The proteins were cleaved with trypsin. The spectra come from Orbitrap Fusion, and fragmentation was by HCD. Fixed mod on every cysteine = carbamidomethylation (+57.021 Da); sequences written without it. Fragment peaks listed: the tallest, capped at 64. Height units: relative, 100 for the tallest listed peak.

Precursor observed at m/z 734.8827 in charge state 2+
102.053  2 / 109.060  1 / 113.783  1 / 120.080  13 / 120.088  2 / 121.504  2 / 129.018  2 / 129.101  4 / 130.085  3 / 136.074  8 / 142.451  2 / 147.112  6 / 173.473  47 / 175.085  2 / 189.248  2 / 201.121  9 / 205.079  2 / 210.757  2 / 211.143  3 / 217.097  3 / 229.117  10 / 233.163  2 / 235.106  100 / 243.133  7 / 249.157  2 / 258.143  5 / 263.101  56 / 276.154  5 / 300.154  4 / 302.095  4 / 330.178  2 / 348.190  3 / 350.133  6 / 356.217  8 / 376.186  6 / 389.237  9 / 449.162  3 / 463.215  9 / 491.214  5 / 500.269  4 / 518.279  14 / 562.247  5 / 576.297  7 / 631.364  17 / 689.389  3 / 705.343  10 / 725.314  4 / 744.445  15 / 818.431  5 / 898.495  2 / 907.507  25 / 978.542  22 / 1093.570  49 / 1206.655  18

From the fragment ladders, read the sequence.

Precursor (2+) at m/z 734.8827: neutral mass 1467.751 Da.

y ladder (C-terminus first), start = water + proton (19.018):
y1 147.112: +128.094 = K
y2 276.154: +129.042 = E
y3 389.237: +113.083 = L/I
y4 518.279: +129.042 = E
y5 631.364: +113.085 = L/I
y6 744.445: +113.081 = L/I
y7 907.507: +163.062 = Y
y8 978.542: +71.035 = A
y9 1093.570: +115.028 = D
y10 1206.655: +113.085 = L/I
Last y ion to whole peptide (MH+): 262.10 = a gap (could be D + F, in either order)

Stepping through the b ions from the N-terminus, beginning from a proton (1.007):
b2 263.101: +262.094 = a gap (could be D + F, or M + M, in either order)
b3 376.186: +113.085 = L/I
b4 491.214: +115.028 = D
b5 562.247: +71.033 = A
b6 725.314: +163.067 = Y

Result: <262.094>LDAYLLELEK, incomplete where a mass is shown. Any L could be I.

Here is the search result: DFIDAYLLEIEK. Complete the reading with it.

262.094 Da is DF, whose residues add up to 262.095.
Total: 1467.750 Da calculated, 1467.751 Da from the precursor.

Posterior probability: 99%
Fragment matches: 147.11: y1+; 276.15: y2+; 389.24: y3+; 518.28: y4+; 631.36: y5+; 744.45: y6+; 907.51: y7+; 978.54: y8+; 1093.57: y9+; 1206.66: y10+; 263.10: b2+; 376.19: b3+; 491.21: b4+; 562.25: b5+; 725.31: b6+; 129.10: y1-H2O+; 130.09: y1-NH3+; 258.14: y2-H2O+; 500.27: y4-H2O+; 235.11: a2+; 348.19: a3+; 463.22: a4+; 201.12: ID-CO internal; 229.12: ID internal; 243.13: LE internal; 300.15: IDA internal; 350.13: DAY internal; 356.22: LLE internal; 102.05: imm. E; 120.08: imm. F; 136.07: imm. Y